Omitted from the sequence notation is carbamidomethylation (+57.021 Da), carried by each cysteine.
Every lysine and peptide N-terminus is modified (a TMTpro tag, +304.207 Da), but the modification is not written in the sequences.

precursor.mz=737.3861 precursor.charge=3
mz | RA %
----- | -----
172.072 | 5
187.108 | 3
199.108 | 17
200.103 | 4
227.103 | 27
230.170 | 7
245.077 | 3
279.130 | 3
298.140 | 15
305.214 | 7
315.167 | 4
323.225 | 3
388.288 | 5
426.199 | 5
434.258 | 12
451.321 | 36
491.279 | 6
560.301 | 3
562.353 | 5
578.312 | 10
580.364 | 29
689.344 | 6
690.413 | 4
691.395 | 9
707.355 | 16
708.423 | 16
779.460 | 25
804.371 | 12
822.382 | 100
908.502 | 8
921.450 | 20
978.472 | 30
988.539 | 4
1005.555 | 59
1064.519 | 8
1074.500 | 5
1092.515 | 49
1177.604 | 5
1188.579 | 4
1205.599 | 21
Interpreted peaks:
* 451.321 = y_1 +K
* 580.364 = y_2 +E
* 708.423 = y_3 +Q
* 779.460 = y_4 +A
* 908.502 = y_5 +E
* 1005.555 = y_6 +P
* 434.258 = b_1 +E
* 491.279 = b_2 +G
* 578.312 = b_3 +S
* 707.355 = b_4 +E
* 822.382 = b_5 +D
* 921.450 = b_6 +V
* 978.472 = b_7 +G
* 1092.515 = b_8 +N
* 1205.599 = b_9 +L
* 562.353 = y_2-18
* 690.413 = y_3-18
* 691.395 = y_3-17
* 560.301 = b_3-18
* 689.344 = b_4-18
* 804.371 = b_5-18
* 1074.500 = b_8-18
* 1188.579 = b_9-17
* 1064.519 = a_8
* 1177.604 = a_9
* 172.072 = internal GN
* 199.108 = internal PE-28
* 200.103 = internal AQ
* 227.103 = internal PE
* 245.077 = internal ED
* 298.140 = internal PEA
* 426.199 = internal PEAQ
* 305.214 = whole tag
Call: EGSEDVGNLPEAQEK
ID confidence: very strong
Also possible: n/a
Mods: only the fixed ones
Formula: C81[13C]14H154N20[15N]4O35
Calculated monoisotopic mass: 2209.1360 Da
Precursor mass error: +0.2 ppm
Explained intensity: 95%
Bonds covered: 14 of 14
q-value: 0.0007
From protein: SH3 domain-binding glutamic acid-rich protein (SH3BGR, P55822)
Residues: 183-197
Measured neutral mass: 2209.136 Da

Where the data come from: The analysed material came from Homo sapiens. The proteins underwent trypsin digestion. Mass spectrometer: Q Exactive HF-X. Fragment m/z values are singly charged equivalents where a charge could be assigned, and as recorded otherwise.